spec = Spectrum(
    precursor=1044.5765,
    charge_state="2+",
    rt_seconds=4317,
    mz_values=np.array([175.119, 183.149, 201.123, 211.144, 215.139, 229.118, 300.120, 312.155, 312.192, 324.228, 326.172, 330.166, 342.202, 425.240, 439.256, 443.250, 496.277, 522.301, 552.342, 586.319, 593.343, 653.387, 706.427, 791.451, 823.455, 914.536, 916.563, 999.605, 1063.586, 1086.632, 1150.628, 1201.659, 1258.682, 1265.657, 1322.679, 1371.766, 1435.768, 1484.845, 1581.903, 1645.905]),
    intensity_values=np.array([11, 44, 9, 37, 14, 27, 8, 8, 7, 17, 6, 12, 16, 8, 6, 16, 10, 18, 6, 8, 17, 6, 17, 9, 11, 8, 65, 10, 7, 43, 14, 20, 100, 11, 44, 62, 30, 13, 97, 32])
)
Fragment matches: y1 175.119 | y4 522.301 | y5 593.343 | y6 706.427 | y8 916.563 | b2 229.118 | b3 342.202 | a2 201.123
Possible peptides:
1) IDLSPILSDSMPILASFLR (0.90)
Modifications: none
Molecular formula: C95H158N22O28S
Calculated mass: 2087.1337 Da
Precursor mass error: +2.3 ppm
Share of listed intensity explained: 20%
Bond coverage: 7 of 18
Observed mass: 2087.138 Da
Order not shown by the fragments: I1-D2, S4-M11, P12-I13, S16-L18

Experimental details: Peptides were produced with trypsin as the protease. Acquired on Orbitrap Fusion Lumos.